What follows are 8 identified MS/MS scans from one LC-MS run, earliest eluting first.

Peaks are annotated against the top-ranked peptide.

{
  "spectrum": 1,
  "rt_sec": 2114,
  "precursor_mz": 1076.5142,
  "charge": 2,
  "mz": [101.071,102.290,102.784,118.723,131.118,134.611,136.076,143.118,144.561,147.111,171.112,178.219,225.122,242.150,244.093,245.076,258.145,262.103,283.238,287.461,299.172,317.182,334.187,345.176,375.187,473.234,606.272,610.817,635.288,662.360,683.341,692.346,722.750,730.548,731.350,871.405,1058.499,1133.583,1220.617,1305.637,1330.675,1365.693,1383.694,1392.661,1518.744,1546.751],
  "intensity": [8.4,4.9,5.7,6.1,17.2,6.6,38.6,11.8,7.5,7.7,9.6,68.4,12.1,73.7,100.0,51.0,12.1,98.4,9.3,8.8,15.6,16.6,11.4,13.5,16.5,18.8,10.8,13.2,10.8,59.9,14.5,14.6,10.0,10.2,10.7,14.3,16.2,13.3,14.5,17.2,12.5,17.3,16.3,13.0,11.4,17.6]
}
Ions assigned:
262.103  y2
375.187  y3
606.272  y6
242.150  b2
662.360  b6
1133.583  b11
1220.617  b12
610.817  b12^2
1383.694  b13
692.346  b13^2
1546.751  b14
244.093  y2-H2O
245.076  y2-NH3
225.122  b2-NH3
683.341  b13-H2O^2
1518.744  a14
143.118  internal-GL-CO
171.112  internal-GL
258.145  internal-SGL
299.172  internal-GLQ
334.187  internal-PVH
345.176  internal-SSGL
101.071  imm Q
136.076  imm Y
Call: LQPVHSPSSSLSYYSSGLQD
Estimated confidence: highly likely
Modifications: none
Molecular formula: C94H142N24O34
Bond coverage: 8 of 19
Termini: one end was not made by the enzyme

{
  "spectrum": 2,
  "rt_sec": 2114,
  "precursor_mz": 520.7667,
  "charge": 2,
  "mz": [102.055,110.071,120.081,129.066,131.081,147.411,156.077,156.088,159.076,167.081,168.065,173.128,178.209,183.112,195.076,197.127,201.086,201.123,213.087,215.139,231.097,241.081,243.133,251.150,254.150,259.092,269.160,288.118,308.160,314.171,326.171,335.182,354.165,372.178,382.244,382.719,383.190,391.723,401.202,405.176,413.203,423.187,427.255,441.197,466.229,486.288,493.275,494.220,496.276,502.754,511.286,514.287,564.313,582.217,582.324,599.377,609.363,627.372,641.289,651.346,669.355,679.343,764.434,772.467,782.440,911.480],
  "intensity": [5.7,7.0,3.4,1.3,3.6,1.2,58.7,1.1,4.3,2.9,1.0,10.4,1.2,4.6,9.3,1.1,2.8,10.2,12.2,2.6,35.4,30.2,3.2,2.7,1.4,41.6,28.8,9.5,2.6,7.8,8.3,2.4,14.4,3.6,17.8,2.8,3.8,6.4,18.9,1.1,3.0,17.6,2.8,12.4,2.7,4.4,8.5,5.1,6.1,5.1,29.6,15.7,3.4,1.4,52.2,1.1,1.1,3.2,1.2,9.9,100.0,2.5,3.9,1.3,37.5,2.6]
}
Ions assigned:
156.077  y1
269.160  y2
382.244  y3
511.286  y4
582.324  y5
669.355  y6
335.182  y6^2
782.440  y7
391.723  y7^2
911.480  y8
259.092  b2
372.178  b3
251.150  y2-H2O
493.275  y4-H2O
564.313  y5-H2O
651.346  y6-H2O
764.434  y7-H2O
382.719  y7-H2O^2
241.081  b2-H2O
354.165  b3-H2O
441.197  b4-H2O
102.055  a1
231.097  a2
131.081  internal-SA-CO
159.076  internal-SA
173.128  internal-LS-CO
183.112  internal-LS-H2O
201.086  internal-AE
201.123  internal-LS
215.139  internal-EL-CO
243.133  internal-EL
288.118  internal-SAE
314.171  internal-AEL
401.202  internal-ELSA
427.255  internal-AELL
110.071  imm H
Call: EELSAELLH
Estimated confidence: almost certain
Modifications: none
Molecular formula: C45H73N11O17
Bond coverage: 8 of 8
Termini: one end was not made by the enzyme

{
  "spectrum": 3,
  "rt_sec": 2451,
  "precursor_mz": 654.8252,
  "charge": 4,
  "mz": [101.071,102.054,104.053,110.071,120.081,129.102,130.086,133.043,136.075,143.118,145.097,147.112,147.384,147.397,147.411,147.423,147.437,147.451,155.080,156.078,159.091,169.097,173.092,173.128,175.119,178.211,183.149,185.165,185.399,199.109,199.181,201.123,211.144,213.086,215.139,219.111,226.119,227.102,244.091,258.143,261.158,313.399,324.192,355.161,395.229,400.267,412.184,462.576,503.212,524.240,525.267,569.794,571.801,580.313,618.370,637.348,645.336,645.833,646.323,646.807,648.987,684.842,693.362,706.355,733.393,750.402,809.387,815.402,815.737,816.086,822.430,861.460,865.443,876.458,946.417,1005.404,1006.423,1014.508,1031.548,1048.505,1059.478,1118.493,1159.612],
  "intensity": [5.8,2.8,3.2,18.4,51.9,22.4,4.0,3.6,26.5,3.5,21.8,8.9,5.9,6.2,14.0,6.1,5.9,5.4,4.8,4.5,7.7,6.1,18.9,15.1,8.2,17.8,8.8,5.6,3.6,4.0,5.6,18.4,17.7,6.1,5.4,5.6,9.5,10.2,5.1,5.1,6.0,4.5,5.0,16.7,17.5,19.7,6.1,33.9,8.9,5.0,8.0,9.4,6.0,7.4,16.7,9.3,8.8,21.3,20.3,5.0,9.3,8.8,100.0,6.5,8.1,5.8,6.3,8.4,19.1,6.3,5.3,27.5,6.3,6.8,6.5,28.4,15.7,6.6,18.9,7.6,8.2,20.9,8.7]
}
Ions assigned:
175.119  y1
400.267  y3
618.370  y5
733.393  y6
861.460  y7
1031.548  y9
1159.612  y10
580.313  y10^2
693.362  y12^2
462.576  y12^3
1005.404  b9
503.212  b9^2
1118.493  b10
571.801  y10-NH3^2
684.842  y12-NH3^2
183.149  internal-LP-CO
199.109  internal-PE-CO
211.144  internal-LP
219.111  internal-AF
227.102  internal-PE
244.091  internal-QD
355.161  internal-PEQ
412.184  internal-PEQG
525.267  internal-PEQGI
101.071  imm Q
102.054  imm E
104.053  imm M
110.071  imm H
120.081  imm F
1006.423  b9 13C
Call: AMSSHFTQDLLPEQGIQDAFPKR
Estimated confidence: highly likely
Modifications: none
Molecular formula: C115H178N32O36S
Bond coverage: 10 of 22
Termini: one end was not made by the enzyme

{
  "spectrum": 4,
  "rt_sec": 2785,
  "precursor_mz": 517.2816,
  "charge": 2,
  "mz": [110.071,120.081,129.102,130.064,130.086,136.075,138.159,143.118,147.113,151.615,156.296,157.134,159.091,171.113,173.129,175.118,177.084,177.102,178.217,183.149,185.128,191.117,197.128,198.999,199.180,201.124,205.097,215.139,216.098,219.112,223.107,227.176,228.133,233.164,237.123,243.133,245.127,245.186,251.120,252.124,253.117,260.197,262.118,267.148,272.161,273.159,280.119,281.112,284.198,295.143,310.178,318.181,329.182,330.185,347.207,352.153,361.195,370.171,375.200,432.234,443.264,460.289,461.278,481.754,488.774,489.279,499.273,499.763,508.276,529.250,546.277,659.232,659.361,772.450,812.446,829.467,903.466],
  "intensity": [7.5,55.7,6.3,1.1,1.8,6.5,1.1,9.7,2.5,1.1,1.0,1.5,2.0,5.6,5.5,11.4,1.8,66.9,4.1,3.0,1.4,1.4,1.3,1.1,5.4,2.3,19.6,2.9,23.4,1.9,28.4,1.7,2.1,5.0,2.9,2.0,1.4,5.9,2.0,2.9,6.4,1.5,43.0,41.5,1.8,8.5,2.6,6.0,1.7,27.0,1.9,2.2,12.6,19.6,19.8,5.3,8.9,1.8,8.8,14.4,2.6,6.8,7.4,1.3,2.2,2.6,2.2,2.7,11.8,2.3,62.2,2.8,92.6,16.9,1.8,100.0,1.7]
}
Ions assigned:
175.118  y1
361.195  y2
432.234  y3
546.277  y4
659.361  y5
330.185  y5^2
772.450  y6
829.467  y7
488.774  y8^2
205.097  b2
262.118  b3
375.200  b4
529.250  y4-NH3
812.446  y7-NH3
177.102  a2
347.207  a4
508.276  prec-H2O^2
143.118  internal-GL-CO
171.113  internal-GL
199.180  internal-LL-CO
227.176  internal-LL
228.133  internal-LN
284.198  internal-GLL
318.181  internal-FGL
120.081  imm F
159.091  imm W
489.279  y8^2 13C
Call: GFGLLNAWR
Estimated confidence: almost certain
Modifications: none
Molecular formula: C49H72N14O11
Bond coverage: 8 of 8
Termini: one end was not made by the enzyme

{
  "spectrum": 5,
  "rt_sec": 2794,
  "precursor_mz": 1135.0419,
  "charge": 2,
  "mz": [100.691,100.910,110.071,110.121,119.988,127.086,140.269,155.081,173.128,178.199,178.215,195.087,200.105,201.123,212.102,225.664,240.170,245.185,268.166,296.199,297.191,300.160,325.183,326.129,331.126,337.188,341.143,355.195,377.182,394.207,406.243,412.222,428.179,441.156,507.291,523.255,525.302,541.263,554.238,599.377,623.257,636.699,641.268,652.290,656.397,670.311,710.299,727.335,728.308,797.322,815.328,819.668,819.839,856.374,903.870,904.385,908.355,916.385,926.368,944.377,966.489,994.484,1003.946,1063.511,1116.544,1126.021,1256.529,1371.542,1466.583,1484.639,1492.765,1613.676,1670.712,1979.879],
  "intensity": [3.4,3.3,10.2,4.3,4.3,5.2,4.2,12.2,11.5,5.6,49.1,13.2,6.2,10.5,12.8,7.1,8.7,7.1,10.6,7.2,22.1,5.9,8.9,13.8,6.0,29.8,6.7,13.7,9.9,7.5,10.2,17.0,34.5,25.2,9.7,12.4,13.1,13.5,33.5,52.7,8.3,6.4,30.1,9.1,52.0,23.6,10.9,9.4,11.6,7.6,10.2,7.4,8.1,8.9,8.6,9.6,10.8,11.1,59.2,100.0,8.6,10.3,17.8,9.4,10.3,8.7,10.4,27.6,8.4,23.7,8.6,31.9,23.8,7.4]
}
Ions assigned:
245.185  y2
599.377  y6
656.397  y7
195.087  b2
326.129  b3
441.156  b4
554.238  b5
641.268  b6
728.308  b7
815.328  b8
944.377  b9
1256.529  b12
1371.542  b13
1484.639  b14
1613.676  b15
1670.712  b16
623.257  b6-H2O
710.299  b7-H2O
797.322  b8-H2O
926.368  b9-H2O
903.870  b18-H2O^2
904.385  b18-NH3^2
1003.946  b20-H2O^2
916.385  a9
1126.021  prec-H2O^2
127.086  internal-GP-CO
155.081  internal-GP
173.128  internal-LS-CO
201.123  internal-LS
212.102  internal-GPG
268.166  internal-PGL
300.160  internal-IEG
325.183  internal-GPGL
331.126  internal-SQD
341.143  internal-EGPG
355.195  internal-PGLS
428.179  internal-PSQD
541.263  internal-PSQDI
670.311  internal-PSQDIE
110.071  imm H
Call: GHMDLSSSEPSQDIEGPGLSIL
Estimated confidence: almost certain
Modifications: none
Molecular formula: C95H153N25O37S
Bond coverage: 14 of 21
Termini: one end was not made by the enzyme

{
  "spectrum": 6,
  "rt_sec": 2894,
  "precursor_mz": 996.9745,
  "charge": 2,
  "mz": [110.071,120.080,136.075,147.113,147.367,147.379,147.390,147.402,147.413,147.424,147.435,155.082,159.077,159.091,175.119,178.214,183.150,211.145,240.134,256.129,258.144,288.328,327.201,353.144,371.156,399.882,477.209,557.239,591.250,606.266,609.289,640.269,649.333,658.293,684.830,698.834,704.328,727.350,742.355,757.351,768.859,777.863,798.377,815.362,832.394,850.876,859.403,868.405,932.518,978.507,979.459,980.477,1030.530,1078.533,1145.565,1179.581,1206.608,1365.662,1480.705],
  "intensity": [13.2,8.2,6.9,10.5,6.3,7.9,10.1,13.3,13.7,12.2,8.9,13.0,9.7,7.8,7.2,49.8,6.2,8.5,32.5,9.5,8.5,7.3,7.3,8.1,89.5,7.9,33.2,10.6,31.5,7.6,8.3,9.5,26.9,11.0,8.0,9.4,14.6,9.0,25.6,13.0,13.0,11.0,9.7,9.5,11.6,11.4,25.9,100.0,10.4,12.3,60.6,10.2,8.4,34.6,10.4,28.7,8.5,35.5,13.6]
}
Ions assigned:
477.209  y4
591.250  y5
704.328  y6
832.394  y7
979.459  y8
1078.533  y9
1179.581  y10
1365.662  y11
1480.705  y12
868.405  y15^2
258.144  b3
815.362  y7-NH3
859.403  y15-H2O^2
240.134  b3-H2O
155.082  internal-PG
159.077  internal-GT
183.150  internal-LP-CO
211.145  internal-LP
256.129  internal-PGT
371.156  internal-PGTD
557.239  internal-PGTDW
110.071  imm H
120.080  imm F
136.075  imm Y
159.091  imm W
980.477  y8 13C
Call: GSLPGTDWTVFQINHSAY
Estimated confidence: almost certain
Modifications: none
Molecular formula: C91H129N23O28
Bond coverage: 10 of 17
Termini: one end was not made by the enzyme

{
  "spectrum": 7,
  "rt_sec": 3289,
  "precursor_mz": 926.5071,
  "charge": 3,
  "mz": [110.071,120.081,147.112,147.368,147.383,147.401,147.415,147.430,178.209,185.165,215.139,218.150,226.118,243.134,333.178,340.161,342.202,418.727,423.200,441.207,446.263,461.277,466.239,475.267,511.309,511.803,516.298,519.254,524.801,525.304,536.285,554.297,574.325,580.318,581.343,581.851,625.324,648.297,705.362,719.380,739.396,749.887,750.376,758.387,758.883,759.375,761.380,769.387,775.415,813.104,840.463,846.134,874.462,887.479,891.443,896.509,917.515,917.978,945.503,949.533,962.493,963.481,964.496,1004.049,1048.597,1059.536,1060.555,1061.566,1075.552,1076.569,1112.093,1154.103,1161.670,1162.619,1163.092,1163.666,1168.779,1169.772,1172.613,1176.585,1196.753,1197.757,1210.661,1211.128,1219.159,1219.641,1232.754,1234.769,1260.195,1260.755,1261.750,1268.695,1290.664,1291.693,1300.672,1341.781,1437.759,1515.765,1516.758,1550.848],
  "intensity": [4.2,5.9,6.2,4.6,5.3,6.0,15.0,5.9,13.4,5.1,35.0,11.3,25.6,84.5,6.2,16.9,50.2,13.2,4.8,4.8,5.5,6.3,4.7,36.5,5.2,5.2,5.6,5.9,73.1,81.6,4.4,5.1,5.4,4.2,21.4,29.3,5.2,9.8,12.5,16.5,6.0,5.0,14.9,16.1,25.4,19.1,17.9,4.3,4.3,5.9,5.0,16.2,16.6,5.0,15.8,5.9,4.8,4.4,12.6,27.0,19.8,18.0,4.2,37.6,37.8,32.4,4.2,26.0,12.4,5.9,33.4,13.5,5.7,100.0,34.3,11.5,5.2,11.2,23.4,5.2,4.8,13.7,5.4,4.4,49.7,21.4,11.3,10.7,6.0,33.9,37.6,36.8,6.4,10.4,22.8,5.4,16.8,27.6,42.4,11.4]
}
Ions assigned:
147.112  y1
218.150  y2
333.178  y3
446.263  y4
574.325  y5
705.362  y6
891.443  y7
962.493  y8
1075.552  y9
1290.664  y11
1515.765  y13
758.387  y13^2
739.396  b7
418.727  b8^2
949.533  b9
475.267  b9^2
1048.597  b10
524.801  b10^2
1161.670  b11
581.343  b11^2
1260.755  b12
749.887  y13-NH3^2
516.298  b10-NH3^2
1196.753  b12-CH4SO
1232.754  a12
226.118  internal-PGA
340.161  internal-PQN
441.207  internal-PQNT
554.297  internal-PQNTL
625.324  internal-PQNTLA
525.304  b10^2 13C
581.851  b11^2 13C
750.376  y13-NH3^2 13C
758.883  y13^2 13C
759.375  y13^2 13C2
963.481  y8 13C
964.496  y8 13C2
1076.569  y9 13C
1197.757  b12-CH4SO 13C
1261.750  b12 13C
1516.758  y13 13C
Call: M[Oxidation]PGARPLPLVLVPQNTLAWMQLDAK selected as M+2
Estimated confidence: highly likely
Modifications: oxidation on M1
Molecular formula: C126H207N33O33S2
Bond coverage: 16 of 24

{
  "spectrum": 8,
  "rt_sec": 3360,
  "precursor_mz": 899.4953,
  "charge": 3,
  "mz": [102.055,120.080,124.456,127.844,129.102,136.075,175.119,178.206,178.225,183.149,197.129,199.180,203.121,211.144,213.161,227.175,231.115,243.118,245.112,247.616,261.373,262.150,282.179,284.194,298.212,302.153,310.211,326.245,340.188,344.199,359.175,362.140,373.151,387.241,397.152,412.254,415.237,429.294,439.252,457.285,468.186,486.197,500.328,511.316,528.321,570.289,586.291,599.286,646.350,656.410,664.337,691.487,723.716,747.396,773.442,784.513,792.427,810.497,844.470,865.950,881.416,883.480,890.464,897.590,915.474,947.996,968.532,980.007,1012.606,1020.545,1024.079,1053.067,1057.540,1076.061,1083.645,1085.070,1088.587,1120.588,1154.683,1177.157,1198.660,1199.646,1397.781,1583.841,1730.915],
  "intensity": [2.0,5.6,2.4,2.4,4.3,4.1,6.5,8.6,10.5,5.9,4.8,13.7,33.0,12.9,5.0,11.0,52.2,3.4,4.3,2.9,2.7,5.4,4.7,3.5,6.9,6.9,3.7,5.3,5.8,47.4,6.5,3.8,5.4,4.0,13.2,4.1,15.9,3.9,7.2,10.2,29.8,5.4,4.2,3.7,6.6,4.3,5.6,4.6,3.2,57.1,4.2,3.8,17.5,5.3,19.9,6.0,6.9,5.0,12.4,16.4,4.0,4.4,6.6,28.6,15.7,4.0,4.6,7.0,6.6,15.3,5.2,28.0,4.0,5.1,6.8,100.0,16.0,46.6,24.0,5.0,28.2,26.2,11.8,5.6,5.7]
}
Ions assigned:
175.119  y1
262.150  y2
656.410  y6
784.513  y7
897.590  y8
1012.606  y9
1083.645  y10
1154.683  y11
1397.781  y13
1583.841  y14
792.427  y14^2
1730.915  y15
865.950  y15^2
915.474  y16^2
980.007  y17^2
1085.070  y19^2
1120.588  y20^2
1177.157  y21^2
883.480  y16-CH4SO^2
947.996  y17-CH4SO^2
1053.067  y19-CH4SO^2
1076.061  y19-H2O^2
1088.587  y20-CH4SO^2
282.179  internal-IAP
298.212  internal-LIA
340.188  internal-PLE
439.252  internal-PLEV
586.291  internal-PLEVM[Oxidation]
102.055  imm E
Call: VQLIAPLEVM[Oxidation]WNEAADLKPLALSR selected as M+3
Estimated confidence: highly likely
Competing matches: VQ[Deamidated]LIAPLEVM[Oxidation]WNEAADLKPLALSR selected as M+2 - less likely
Modifications: oxidation on M10
Molecular formula: C122H201N31O35S
Bond coverage: 16 of 23

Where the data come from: Experimental condition: run type: standard; material: synthetic tryptic peptide pool. Acquisition: HCD on Orbitrap Fusion ETD. These are synthetic peptides, not a digest.